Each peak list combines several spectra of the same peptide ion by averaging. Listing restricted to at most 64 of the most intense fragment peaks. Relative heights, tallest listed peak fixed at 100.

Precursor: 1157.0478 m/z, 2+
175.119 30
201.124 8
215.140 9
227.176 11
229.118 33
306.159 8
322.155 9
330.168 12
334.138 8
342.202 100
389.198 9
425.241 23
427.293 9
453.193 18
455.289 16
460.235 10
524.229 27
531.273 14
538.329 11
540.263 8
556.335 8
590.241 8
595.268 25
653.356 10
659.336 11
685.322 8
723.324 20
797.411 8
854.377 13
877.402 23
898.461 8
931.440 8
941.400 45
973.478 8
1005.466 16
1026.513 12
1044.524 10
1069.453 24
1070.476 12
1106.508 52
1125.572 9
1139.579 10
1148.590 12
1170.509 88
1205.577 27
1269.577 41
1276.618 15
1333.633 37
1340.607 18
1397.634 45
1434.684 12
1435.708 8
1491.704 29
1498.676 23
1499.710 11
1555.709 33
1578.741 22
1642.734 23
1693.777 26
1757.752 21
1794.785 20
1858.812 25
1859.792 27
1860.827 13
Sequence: IDLLTDSGTGAVTQSMQAAMM(+15.99)R [low]; else IDLLTDSGTGAVTQSMQAAM(+15.99)MR [low]
Assigned peaks, assuming the first:
  175.119 y1
  322.155 y2
  453.193 y3
  524.229 y4
  595.268 y5
  723.324 y6
  854.377 y7
  941.400 y8
  1069.453 y9
  1170.509 y10
  1269.577 y11
  1340.607 y12
  1397.634 y13
  1498.676 y14
  1555.709 y15
  1642.734 y16
  1757.752 y17
  1858.812 y18
  229.118 b2
  342.202 b3
  455.289 b4
  556.335 b5
  973.478 b10
  1044.524 b11
  389.198 y3-CH4SO
  460.235 y4-CH4SO
  531.273 y5-CH4SO
  659.336 y6-CH4SO
  877.402 y8-CH4SO
  1005.466 y9-CH4SO
  1106.508 y10-CH4SO
  1205.577 y11-CH4SO
  1276.618 y12-CH4SO
  1333.633 y13-CH4SO
  1434.684 y14-CH4SO
  1491.704 y15-CH4SO
  1578.741 y16-CH4SO
  1693.777 y17-CH4SO
  538.329 b5-H2O
  653.356 b6-H2O
  797.411 b8-H2O
  898.461 b9-H2O
  1026.513 b11-H2O
  1125.572 b12-H2O
  201.124 a2
  427.293 a4
  215.140 int. LT
  227.176 int. LL
  330.168 int. LTD
  1435.708 y14-CH4SO 13C
  1859.792 y18 13C

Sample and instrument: The biological material was derived from Escherichia coli. These are HCD spectra.